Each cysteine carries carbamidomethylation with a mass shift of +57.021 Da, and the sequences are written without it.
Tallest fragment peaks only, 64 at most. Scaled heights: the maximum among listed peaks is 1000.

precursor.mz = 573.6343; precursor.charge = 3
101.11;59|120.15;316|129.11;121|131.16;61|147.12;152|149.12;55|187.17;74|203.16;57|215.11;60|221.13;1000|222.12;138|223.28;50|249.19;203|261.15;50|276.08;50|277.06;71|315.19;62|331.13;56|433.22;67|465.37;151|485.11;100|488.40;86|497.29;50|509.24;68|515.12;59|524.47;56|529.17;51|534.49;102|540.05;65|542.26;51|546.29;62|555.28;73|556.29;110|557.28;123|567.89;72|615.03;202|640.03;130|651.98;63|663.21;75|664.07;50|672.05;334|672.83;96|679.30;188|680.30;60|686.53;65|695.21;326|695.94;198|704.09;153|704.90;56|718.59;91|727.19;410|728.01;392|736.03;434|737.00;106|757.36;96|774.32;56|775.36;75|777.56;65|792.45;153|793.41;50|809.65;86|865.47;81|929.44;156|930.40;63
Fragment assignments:
120.15 imm(F)
129.11 y1-H2O
147.12 y1
221.13 a2
249.19 b2
465.37 y8^2
509.24 y4
615.03 y11^2
672.05 y12^2
679.30 y6
680.30 y6+i
736.03 y13^2
775.36 y7-NH3
792.45 y7
793.41 y7+i
809.65 y14^2
929.44 y8
930.40 y8+i
Proposed sequence: TFQNSLVHLGLNTM(ox)K
Assignment confidence: firm
Other candidates: n/a
Theoretical neutral mass: 1717.8821 Da
Mass error: -0.6 ppm
Bond coverage: 9 of 14
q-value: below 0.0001
Protein match: ATPase family gene 2 protein homolog A (Afg2a, Q3UMC0)
Residues: 61-75
Taxon: Mus musculus
Measured neutral mass: 1717.881 Da

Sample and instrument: The biological source of the sample is Mus musculus. Sample details: material: foetal testis; time: embryonic day 16.5; genotype: wild type; treatment: benzonase; extract: anti-HA immunoprecipitation. The protein sample was treated with trypsin for digestion. Fragmentation was carried out by HCD, with Orbitrap Fusion Lumos as the instrument. Expect fragment mass errors of up to 0.5 m/z.